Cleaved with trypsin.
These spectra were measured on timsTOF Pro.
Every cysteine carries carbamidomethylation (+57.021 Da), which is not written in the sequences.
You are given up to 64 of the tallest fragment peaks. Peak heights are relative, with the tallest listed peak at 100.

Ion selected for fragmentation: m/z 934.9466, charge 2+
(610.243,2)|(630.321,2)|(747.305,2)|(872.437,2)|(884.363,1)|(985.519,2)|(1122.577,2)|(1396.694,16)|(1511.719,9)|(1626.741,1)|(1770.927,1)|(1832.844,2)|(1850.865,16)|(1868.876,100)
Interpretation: ELDDHHHLGHVDAAFR
P(correct): 0.90
Next best: none found
Chemical formula: C81H117N27O25
Matched intensity: 88%
Cleavages seen: 7 of 15
From protein: Hemopexin (hpxb, A0A1S3MVQ2)
Location: 89-104
Neutral mass: 1867.879 Da
Order not shown by the fragments: E1-L2, G9-R16
Fragment annotation:
  1868.876 prec
  1396.694 y12
  1511.719 y13
  872.437 y8
  1122.577 y10
  610.243 b5
  985.519 y9
  747.305 b6
  630.321 y11++
  884.363 b7
  1626.741 y14